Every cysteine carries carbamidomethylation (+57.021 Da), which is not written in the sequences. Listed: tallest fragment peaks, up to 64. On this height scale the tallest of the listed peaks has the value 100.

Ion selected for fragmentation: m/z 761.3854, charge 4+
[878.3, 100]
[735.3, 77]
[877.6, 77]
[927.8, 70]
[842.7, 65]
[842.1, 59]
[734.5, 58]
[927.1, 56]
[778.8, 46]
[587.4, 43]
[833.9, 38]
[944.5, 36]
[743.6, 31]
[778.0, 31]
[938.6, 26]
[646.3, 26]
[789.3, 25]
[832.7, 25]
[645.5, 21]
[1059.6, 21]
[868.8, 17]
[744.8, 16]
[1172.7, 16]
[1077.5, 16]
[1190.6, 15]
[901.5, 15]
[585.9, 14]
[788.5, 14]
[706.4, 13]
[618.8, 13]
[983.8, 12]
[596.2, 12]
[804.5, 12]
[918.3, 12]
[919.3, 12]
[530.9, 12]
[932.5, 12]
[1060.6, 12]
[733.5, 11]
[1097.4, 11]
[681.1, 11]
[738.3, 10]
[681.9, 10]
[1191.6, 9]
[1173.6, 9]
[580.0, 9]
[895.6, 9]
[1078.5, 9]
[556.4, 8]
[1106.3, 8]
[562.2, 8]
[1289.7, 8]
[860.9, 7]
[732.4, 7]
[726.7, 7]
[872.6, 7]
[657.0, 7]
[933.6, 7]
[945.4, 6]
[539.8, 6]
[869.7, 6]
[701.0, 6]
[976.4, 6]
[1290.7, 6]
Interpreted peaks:
| m/z | ion |
|---|---|
| 733.5 | b(6) |
| 734.5 | y(14)^2+ |
| 778.0 | y(15)^2+ |
| 788.5 | b(15)^2+ |
| 842.1 | y(16)^2+ |
| 877.6 | y(17)^2+ |
| 901.5 | b(8)-H2O or y(26)^3+ |
| 927.1 | y(18)^2+ |
| 944.5 | y(27)^3+ |
| 976.4 | b(9) |
| 983.8 | y(19)^2+ |
| 1059.6 | b(10)-H2O |
| 1060.6 | b(10)-H2O M+1 |
| 1077.5 | b(10) |
| 1078.5 | b(10) M+1 |
| 1106.3 | y(22)^2+ |
| 1172.7 | b(11)-H2O |
| 1173.6 | b(11)-H2O M+1 |
| 1190.6 | b(11) |
| 1191.6 | b(11) M+1 |
| 1289.7 | b(12) |
| 1290.7 | b(12) M+1 |
Proposed peptide: VLEFDEVSGTLVAQSGCVLAALDEHVGAR 0.90
Bonds covered: 10 of 28 | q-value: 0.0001 | Organism: Chlamydomonas reinhardtii

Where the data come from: Organism of origin: Chlamydomonas reinhardtii. Conditions of this sample: run type: fraction series; material: whole cells; fraction: 50. The protease here was trypsin. These are CID spectra. MS2 resolution: low (0.5 m/z tolerance).